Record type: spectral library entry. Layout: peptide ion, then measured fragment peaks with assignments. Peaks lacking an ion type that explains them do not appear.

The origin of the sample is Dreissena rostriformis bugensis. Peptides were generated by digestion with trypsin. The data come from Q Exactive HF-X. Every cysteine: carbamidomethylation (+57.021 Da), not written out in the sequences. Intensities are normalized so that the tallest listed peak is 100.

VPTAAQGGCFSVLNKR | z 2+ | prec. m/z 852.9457
169.13 24 a2+
171.11 6 PT-CO internal
173.09 7 TA internal
175.12 31 y1+
181.10 9 PT-H2O internal
197.13 21 b2+
199.11 22 PT internal
252.13 21 PTA-H2O internal
270.14 31 PTA internal
298.18 16 b3+
303.21 8 y2+
341.22 9 a4+
351.20 12 b4-H2O+
369.21 20 b4+
412.26 17 a5+
417.26 15 y3+
440.25 21 b5+
469.24 17 PTAAQ internal
530.34 21 y4+
568.31 15 b6+
624.31 7 y11-H2O++
624.81 17 y11-NH3++
633.32 7 y11++
668.83 12 y12++
704.36 14 y13++
716.44 15 y6+
745.87 6 y14-H2O++
754.87 10 y14++
794.90 16 y15-NH3++
803.41 71 y15++
844.44 14 precursor-NH3++
863.52 15 y7+
1080.57 26 y9+
1120.54 6 y10-NH3+
1137.58 100 y10+
1248.61 17 y11-NH3+
1265.64 57 y11+
1336.68 43 y12+
1407.72 16 y13+
1508.77 21 y14+
Confidence: confident

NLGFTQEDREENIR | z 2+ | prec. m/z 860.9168
175.12 45 y1+
200.14 49 a2+
228.13 36 b2+
285.16 20 b3+
385.22 9 y3-NH3+
402.25 18 y3+
466.23 9 y7++
531.28 18 y4+
643.31 7 b6-H2O+
660.32 10 y5+
747.35 9 y12++
747.86 9 y12++ isotope
799.41 9 y6-NH3+
816.43 24 y6+
851.91 23 precursor-H2O++
852.41 100 precursor-NH3++
905.40 11 b8+
914.44 8 y7-NH3+
1043.46 8 y8-NH3+
1171.55 12 y9-NH3+
1190.53 12 b10+
1272.59 12 y10-NH3+
1319.58 10 b11+
1433.61 12 b12+
1434.62 13 b12+ isotope
1476.67 16 y12-NH3+
Confidence: confident

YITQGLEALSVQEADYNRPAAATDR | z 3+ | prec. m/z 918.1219
101.07 8 immonium Q
136.08 56 immonium Y
175.12 61 y1+
228.13 8 VQ internal
230.11 27 TQ internal
240.13 8 PAA internal
249.16 91 a2+
277.16 48 b2+
287.13 20 TQG internal
360.19 9 b3-H2O+
378.20 13 b3+
400.22 8 ITQG internal
563.28 8 b5+
567.78 37 y10++
660.81 17 y12++
701.35 18 y7+
725.34 12 y13++
780.86 6 y14-NH3++
789.37 13 y14++
838.90 16 y15++
882.42 93 y16++
938.96 48 y17++
974.48 74 y18++
1029.99 14 y19-H2O++
1030.49 20 y19-NH3++
1039.00 76 y19++
1095.54 36 y20++
1115.54 8 y21-NH3++
1124.06 100 y21++
1134.55 10 y10+
1179.09 7 y22-H2O++
1179.58 21 y22-NH3++
1188.07 18 y22++
1230.10 9 y23-NH3++
1238.61 59 y23++
Confidence: confident